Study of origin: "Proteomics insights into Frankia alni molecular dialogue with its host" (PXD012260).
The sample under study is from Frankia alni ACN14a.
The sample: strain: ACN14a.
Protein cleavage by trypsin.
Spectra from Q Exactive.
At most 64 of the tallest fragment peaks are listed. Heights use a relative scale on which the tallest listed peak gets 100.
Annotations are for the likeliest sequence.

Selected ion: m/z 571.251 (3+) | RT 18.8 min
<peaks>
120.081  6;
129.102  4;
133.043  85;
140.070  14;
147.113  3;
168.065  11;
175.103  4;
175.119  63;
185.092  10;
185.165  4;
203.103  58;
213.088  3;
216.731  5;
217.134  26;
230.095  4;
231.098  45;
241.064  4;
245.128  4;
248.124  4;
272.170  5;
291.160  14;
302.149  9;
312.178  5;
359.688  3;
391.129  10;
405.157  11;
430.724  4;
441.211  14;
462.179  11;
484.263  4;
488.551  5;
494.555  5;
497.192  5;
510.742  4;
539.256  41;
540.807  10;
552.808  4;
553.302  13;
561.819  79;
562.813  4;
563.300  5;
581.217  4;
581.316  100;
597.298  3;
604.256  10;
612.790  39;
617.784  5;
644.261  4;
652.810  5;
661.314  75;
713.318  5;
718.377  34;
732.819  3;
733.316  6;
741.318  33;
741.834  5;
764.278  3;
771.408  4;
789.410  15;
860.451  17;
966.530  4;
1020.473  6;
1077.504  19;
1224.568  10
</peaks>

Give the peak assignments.
y1 +R: 175.119
y2 +H: 312.178
y4 +TA: 484.263
y5 +P: 581.316
y5²⁺: 291.160
y6 +H: 718.377
y6²⁺: 359.688
y7 +A: 789.410
y8 +A: 860.451
y8²⁺: 430.724
y9 +C(+57.02): 1020.473
y9²⁺: 510.742
y10 +G: 1077.504
y10²⁺: 539.256
y11 +F: 1224.568
y11²⁺: 612.790
y12²⁺ +P: 661.314
y12³⁺: 441.211
y13²⁺ +C(+57.02): 741.318
y13³⁺: 494.555
b2 +TE: 231.098
b3 +C(+57.02): 391.129
y5-H2O: 563.300
y7-H2O: 771.408
y12-NH3²⁺: 652.810
y13-NH3²⁺: 732.819
b2-H2O: 213.088
a2: 203.103
int PF-CO: 217.134
int PF: 245.128
int PFG: 302.149
int C(+57.02)PF: 405.157
int C(+57.02)PFG: 462.179
int PFGC(+57.02)AA: 604.256
immonium F: 120.081
immonium C(cam): 133.043
y13-NH3²⁺ isotope: 733.316

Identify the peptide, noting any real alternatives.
{"TEC(+57.02)PFGC(+57.02)AAHPTAHR": "99%"}